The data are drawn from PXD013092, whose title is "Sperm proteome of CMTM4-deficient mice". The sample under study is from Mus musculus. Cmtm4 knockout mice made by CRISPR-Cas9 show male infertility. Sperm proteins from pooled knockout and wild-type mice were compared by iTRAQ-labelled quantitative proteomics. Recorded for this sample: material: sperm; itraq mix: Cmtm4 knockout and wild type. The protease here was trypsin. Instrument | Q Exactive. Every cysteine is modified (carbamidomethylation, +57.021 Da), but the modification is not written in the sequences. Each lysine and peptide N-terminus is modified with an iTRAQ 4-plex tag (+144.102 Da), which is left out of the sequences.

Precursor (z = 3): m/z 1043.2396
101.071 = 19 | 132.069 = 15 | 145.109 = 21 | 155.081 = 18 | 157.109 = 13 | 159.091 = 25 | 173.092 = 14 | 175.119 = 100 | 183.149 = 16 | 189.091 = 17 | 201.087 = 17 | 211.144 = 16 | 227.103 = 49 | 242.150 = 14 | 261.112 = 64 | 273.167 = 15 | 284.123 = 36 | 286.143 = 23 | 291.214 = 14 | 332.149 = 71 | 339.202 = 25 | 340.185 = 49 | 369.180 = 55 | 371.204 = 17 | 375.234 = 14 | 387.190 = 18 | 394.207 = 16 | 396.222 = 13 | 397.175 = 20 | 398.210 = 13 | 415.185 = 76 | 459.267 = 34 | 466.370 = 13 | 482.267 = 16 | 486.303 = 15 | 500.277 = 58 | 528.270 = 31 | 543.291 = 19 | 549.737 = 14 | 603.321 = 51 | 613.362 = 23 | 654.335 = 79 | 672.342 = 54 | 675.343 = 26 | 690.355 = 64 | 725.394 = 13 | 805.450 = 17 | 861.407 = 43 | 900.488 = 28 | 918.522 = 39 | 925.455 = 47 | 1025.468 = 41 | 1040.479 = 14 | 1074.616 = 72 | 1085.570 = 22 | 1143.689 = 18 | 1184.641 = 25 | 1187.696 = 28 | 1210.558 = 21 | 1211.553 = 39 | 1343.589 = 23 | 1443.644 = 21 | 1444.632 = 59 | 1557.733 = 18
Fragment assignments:
y1	175.119
y3	375.234
y7	805.450
y8	918.522
y10	1074.616
y11	1187.696
b1	273.167
b5	603.321
b6	690.355
b8	900.488
b10	1085.570
b11	1184.641
y1-H2O	157.109
b6-H2O	672.342
internal PLQ	339.202
internal PLQG	396.222
Q immonium	101.071
intact tag	145.109
Best match: QTTGASPLQGVTAQQSLQLGVLSTLELSR (90%)
Chemical formula: C131[13C]3H231N38[15N]O46
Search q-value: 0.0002
From protein: Protein deacetylase HDAC6 (Hdac6, Q9Z2V5)
Residues: 970-998
Precursor neutral mass: 3126.697 Da